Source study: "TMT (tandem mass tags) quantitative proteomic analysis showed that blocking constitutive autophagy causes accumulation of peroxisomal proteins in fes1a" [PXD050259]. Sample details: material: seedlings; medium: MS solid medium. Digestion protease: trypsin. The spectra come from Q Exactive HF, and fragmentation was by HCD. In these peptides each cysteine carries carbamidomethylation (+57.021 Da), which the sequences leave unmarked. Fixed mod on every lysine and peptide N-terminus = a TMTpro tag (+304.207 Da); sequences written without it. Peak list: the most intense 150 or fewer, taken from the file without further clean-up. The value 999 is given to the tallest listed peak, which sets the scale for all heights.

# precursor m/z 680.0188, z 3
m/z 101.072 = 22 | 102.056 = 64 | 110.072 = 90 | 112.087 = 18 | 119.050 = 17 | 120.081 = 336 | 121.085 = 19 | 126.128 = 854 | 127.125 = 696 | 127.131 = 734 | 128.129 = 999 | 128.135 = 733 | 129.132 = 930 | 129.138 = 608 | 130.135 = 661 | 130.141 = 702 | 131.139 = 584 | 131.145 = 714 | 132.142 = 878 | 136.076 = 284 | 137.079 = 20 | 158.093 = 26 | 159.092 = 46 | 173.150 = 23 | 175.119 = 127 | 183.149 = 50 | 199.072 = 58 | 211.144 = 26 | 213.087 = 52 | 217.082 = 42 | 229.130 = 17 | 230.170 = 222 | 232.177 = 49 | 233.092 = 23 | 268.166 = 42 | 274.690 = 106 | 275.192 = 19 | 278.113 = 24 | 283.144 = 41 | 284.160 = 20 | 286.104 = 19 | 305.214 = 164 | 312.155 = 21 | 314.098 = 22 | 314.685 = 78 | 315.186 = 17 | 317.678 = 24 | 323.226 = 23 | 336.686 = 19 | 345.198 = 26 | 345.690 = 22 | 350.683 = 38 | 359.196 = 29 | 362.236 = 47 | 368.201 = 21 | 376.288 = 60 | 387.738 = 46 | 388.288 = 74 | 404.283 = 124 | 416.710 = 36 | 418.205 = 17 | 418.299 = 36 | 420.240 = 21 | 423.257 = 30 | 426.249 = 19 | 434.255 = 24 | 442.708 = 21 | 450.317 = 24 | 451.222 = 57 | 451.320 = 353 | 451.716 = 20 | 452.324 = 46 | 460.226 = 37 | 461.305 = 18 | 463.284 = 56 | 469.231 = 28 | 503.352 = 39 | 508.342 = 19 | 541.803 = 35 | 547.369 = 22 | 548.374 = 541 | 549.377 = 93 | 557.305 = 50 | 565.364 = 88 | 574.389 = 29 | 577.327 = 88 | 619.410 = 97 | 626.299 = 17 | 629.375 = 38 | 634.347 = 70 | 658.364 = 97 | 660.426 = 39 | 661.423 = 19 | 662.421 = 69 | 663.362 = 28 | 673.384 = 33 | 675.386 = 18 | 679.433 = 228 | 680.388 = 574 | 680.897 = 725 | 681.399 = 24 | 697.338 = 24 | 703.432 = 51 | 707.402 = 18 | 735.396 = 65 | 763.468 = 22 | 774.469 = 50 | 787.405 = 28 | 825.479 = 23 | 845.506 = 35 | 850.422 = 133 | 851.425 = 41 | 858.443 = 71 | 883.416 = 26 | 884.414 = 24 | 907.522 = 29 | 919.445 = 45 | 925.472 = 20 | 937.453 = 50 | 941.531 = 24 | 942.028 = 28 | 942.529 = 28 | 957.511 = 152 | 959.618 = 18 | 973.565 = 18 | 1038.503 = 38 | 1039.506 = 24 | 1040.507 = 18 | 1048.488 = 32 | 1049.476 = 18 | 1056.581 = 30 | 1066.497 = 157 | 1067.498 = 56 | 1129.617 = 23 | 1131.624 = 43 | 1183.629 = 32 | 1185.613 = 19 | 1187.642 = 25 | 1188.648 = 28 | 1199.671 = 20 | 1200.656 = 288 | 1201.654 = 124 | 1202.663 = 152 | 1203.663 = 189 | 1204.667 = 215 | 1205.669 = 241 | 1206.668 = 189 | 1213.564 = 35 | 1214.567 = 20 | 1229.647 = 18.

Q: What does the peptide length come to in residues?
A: It contains 13 residues.

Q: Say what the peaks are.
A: 451.320 (y1) | 548.374 (y2) | 274.690 (y2 2+) | 662.421 (y3) | 825.479 (y4) | 362.236 (b1) | 463.284 (b2) | 577.327 (b3) | 634.347 (b4) | 735.396 (b5) | 850.422 (b6) | 937.453 (b7) | 1066.497 (b8) | 1213.564 (b9) | 919.445 (b7-H2O) | 1048.488 (b8-H2O) | 1049.476 (b8-NH3) | 707.402 (a5) | 1038.503 (a8) | 102.056 (imm. E) | 120.081 (imm. F) | 136.076 (imm. Y) | 305.214 (intact tag) | 126.128 (reporter ion) | 127.125 (reporter ion) | 127.131 (reporter ion) | 128.129 (reporter ion) | 128.135 (reporter ion) | 129.132 (reporter ion) | 129.138 (reporter ion) | 130.135 (reporter ion) | 130.141 (reporter ion) | 131.139 (reporter ion) | 131.145 (reporter ion) | 132.142 (reporter ion) | 121.085 (imm. F iso1) | 137.079 (imm. Y iso1) | 275.192 (y2 2+ iso1) | 452.324 (y1 iso1) | 549.377 (y2 iso1) | 851.425 (b6 iso1) | 1039.506 (a8 iso1) | 1040.507 (a8 iso2) | 1067.498 (b8 iso1) | 1214.567 (b9 iso1)

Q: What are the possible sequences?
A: GTNGTDSEFYNPK
P(correct): 0.99
Looks chimeric with: VVAEAAQAAAR/2 at m/z 680.90, with 175.119 (y1) | 503.352 (b2) | 574.389 (b3) | 658.364 (y7) | 703.432 (b4) | 774.469 (b5) | 787.405 (y8) | 845.506 (b6) | 858.443 (y9) | 957.511 (y10) | 973.565 (b7)